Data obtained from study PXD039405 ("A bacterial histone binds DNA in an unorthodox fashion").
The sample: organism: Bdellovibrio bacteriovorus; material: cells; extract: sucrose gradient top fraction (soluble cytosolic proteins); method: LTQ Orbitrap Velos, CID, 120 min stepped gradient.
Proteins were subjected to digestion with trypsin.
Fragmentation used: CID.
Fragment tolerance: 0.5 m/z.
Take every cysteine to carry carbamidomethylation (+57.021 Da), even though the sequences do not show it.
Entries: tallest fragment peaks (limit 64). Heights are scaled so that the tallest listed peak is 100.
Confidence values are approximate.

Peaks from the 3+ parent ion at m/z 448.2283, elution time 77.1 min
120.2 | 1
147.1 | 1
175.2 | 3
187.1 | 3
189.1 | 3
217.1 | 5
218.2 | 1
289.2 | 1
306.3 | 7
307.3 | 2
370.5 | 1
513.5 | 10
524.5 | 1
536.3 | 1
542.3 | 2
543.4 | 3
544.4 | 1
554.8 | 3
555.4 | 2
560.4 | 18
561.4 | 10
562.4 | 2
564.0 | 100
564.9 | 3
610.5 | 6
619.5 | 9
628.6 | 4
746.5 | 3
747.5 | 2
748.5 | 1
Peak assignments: 564.0: y9++; 513.5: y8++; 619.5: y10-H2O++; 217.1: b2; 628.6: y10++; 189.1: a2; 554.8: y9-H2O++; 542.3: b9++
First choice: SETGREFEFIK
How sure: almost certain
Modified residues: none
Mass error: +4.9 ppm
Matched intensity: 65%
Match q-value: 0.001
Taxon: Bdellovibrio bacteriovorus
Order not fixed by the main ion series: G4-F9, I10-K11